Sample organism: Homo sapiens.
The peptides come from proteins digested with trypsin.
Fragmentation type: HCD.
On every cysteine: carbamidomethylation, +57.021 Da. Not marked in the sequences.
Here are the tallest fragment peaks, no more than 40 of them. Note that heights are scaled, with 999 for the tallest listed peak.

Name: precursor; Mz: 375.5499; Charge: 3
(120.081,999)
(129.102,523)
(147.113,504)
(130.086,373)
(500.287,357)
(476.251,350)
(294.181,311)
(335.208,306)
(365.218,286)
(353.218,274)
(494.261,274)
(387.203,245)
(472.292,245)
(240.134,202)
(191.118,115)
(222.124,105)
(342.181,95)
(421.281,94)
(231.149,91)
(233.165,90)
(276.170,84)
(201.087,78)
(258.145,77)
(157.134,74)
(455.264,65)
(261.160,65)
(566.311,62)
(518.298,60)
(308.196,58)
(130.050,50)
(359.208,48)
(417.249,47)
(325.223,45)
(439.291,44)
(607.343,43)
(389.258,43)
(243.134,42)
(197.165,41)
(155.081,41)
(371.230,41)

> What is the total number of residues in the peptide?
The peptide has 9 residues.

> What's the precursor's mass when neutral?
In daltons, 1123.628, from (m/z − 1.00728) × 3.

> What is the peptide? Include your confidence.
EKLFLEAFK
P(correct): 0.99
Other candidates: none

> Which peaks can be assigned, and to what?
* 147.113 = y1
* 294.181 = y2
* 365.218 = y3
* 494.261 = y4
* 607.343 = y5
* 258.145 = b2
* 371.230 = b3
* 518.298 = b4
* 129.102 = y1-H2O
* 130.086 = y1-NH3
* 276.170 = y2-H2O
* 476.251 = y4-H2O
* 240.134 = b2-H2O
* 353.218 = b3-H2O
* 500.287 = b4-H2O
* 201.087 = internal EA
* 233.165 = internal LF-CO
* 243.134 = internal LE
* 261.160 = internal LF
* 120.081 = imm(F)

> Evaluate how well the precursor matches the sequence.
The calculated m/z is 375.5499, so the error is +0.1 ppm.

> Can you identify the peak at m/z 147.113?
Peak at m/z 147.113, assigned y1: the last residue (K), charge 1+.

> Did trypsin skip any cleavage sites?
No cut occurred after K2, so the count is 1.